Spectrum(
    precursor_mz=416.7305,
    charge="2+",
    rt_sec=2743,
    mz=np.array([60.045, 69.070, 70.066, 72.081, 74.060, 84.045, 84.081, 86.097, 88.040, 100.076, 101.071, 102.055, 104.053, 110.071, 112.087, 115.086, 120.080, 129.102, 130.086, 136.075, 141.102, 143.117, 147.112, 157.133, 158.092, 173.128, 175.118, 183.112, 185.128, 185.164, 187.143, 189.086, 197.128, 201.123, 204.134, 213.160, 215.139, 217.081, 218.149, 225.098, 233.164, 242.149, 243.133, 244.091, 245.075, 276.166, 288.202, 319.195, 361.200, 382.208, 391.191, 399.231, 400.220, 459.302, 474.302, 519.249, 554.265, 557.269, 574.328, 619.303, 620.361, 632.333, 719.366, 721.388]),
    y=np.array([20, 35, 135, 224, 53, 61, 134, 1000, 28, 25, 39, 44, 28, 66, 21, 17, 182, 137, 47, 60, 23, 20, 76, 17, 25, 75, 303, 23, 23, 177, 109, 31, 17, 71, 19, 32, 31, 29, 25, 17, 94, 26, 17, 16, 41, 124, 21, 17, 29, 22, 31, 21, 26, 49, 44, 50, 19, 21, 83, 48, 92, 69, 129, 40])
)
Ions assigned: 60.045 = imm. S; 74.060 = imm. T; 84.045 = imm. Q-NH3; 86.097 = imm. L/I; 88.040 = imm. D; 101.071 = imm. Q; 112.087 = imm. R-NH3; 158.092 = y1-NH3; 173.128 = a2; 175.118 = y1; 183.112 = b2-H2O; 189.086 = int. DT-CO; 201.123 = b2; 217.081 = int. DT; 242.149 = int. LQ; 244.091 = int. QD; 276.166 = y2; 391.191 = y3; 519.249 = y4; 632.333 = y5; 719.366 = y6
Peptide matches:
- ISLQDTR [almost certain]
Modified residues: none | Chemical formula: C34H61N11O13 | Theoretical neutral mass: 831.4450 Da | Matched intensity: 48% | Backbone bonds with an ion: 6 of 6

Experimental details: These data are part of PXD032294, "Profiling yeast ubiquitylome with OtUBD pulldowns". Sampled organism(s): Saccharomyces cerevisiae. Sample details: material: whole cell lysate, affinity pulldown eluate; medium: YPD; time: mid-exponential phase. Enzymatic digestion was performed using trypsin. The instrument in this experiment was Q Exactive.